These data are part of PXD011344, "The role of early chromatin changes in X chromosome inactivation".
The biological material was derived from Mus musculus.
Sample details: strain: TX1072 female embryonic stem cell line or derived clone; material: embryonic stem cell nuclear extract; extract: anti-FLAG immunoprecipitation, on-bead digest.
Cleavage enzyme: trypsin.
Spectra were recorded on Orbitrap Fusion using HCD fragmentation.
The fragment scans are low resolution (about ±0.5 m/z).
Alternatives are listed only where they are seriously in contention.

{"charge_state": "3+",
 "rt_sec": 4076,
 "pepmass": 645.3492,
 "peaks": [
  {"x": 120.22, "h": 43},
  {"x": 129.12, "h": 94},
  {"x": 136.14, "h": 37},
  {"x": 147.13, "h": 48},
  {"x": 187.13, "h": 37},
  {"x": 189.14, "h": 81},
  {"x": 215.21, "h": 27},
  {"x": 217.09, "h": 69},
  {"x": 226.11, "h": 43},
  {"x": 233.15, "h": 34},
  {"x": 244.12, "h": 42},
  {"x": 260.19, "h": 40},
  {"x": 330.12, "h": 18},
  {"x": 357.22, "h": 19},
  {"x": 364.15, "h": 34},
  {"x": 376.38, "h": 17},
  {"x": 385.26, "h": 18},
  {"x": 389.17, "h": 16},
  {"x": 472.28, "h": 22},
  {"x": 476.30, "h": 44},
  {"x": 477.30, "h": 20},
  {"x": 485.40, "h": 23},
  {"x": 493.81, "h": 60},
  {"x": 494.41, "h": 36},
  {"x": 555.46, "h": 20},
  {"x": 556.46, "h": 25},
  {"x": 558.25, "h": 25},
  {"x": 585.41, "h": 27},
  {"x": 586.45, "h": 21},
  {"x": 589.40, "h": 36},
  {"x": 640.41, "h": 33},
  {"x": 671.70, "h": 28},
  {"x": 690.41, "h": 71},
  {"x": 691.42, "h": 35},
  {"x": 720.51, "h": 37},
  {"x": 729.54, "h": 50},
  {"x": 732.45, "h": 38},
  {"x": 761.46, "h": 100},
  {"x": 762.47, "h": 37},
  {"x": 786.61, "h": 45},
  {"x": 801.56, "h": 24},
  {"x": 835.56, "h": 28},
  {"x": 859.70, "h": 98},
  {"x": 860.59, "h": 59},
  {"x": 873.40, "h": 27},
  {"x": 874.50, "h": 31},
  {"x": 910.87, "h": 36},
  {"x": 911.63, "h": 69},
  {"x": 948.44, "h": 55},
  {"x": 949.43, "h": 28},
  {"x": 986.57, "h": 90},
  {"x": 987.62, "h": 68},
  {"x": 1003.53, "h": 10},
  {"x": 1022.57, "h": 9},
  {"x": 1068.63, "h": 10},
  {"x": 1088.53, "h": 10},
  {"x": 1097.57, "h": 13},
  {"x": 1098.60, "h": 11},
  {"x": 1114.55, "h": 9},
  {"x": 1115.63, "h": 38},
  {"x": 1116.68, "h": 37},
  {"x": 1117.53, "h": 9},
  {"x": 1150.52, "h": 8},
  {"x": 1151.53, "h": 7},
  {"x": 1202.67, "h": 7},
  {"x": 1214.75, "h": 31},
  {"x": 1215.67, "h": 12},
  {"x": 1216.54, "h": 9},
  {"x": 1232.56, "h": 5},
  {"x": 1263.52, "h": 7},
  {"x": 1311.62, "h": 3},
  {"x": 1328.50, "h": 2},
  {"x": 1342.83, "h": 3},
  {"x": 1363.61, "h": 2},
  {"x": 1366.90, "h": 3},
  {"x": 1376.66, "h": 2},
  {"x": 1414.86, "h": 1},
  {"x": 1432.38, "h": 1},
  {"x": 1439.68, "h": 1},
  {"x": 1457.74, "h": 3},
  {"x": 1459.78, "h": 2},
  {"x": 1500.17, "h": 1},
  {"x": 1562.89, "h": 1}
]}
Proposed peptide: LCFLDKVEPQATISEIK
Confidence: confident
Precursor mass error: +1.4 ppm
Explained intensity: 59%
Bond coverage: 15 of 16
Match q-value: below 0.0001
From protein: Very-long-chain enoyl-CoA reductase (Tecr, Q9CY27)
Position in protein: 17-33
Organism: Mus musculus
Stretches of unproven order: P9-Q10
Ion assignments:
- y1 +K, 147.13
- y2 +I, 260.19
- y3 +E, 389.17
- y4 +S, 476.30
- y5 +I, 589.40
- y6 +T, 690.41
- y7 +A, 761.46
- y9 +PQ, 986.57
- y9^2, 493.81
- y10 +E, 1115.63
- y10^2, 558.25
- y11 +V, 1214.75
- y12 +K, 1342.83
- y12^2, 671.70
- y13 +D, 1457.74
- y13^2, 729.54
- y15^2 +FL, 859.70
- y16^2 +C, 910.87
- b2 +LC, 217.09
- b3 +F, 364.15
- b8, 948.44
- y1-H2O, 129.12
- y10-H2O, 1097.57
- a2, 189.14
- b6 or y13-H2O^2, 720.51
- imm. F, 120.22
- y6 iso1, 691.42
- y7 iso1, 762.47
- b8 iso1, 949.43
- y9 iso1, 987.62
- y10-H2O iso1, 1098.60
- y11 iso1, 1215.67